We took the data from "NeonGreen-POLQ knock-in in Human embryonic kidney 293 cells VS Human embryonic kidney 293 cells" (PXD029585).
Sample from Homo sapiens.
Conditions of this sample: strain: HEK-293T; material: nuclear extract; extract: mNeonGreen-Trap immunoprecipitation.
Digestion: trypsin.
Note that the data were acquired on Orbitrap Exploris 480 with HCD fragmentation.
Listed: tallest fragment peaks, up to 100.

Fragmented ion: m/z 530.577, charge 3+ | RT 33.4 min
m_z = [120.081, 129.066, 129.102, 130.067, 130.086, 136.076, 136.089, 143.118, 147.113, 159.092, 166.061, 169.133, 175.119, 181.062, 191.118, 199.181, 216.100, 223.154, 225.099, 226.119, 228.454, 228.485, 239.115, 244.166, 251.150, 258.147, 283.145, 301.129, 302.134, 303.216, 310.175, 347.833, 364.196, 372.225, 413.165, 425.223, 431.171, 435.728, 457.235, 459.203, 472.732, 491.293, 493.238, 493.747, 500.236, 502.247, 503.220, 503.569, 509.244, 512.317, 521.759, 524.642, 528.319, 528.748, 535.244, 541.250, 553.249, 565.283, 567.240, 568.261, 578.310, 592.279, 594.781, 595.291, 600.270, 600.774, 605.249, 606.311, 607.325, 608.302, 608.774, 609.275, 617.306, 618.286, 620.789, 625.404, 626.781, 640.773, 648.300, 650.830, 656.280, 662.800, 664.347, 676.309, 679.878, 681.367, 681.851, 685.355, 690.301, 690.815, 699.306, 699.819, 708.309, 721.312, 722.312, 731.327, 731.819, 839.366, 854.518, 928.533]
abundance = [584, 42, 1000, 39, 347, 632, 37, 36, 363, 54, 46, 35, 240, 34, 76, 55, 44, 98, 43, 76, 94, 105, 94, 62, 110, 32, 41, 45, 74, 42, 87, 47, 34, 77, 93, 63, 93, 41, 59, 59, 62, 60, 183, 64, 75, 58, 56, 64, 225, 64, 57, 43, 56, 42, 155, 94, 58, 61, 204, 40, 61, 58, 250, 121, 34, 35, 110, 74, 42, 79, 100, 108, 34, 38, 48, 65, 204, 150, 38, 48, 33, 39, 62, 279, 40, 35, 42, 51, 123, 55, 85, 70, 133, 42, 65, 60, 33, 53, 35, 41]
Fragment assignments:
y1	147.113
y2	310.175
y6++	435.728
y7++	493.238
b4	605.249
b7++	503.220
b8++	567.240
b9++	640.773
b10++	722.312
y1-H2O	129.102
y1-NH3	130.086
b4-CH4SO	541.250
b5-CH4SO	656.280
precursor-CH4SO+++	509.244
immonium F	120.081
immonium Y	136.076
immonium W	159.092
Likeliest peptide: M[Oxidation]WRDDREQFYK (0.98)
Mods: oxidation on M1; Matched intensity: 42%; Cleavages seen: 6 of 10; From protein: Ubiquitin-conjugating enzyme E2 G2 (UBE2G2, P60604); Position in protein: 143-153; Taxon: Homo sapiens; Neutral mass: 1588.709 Da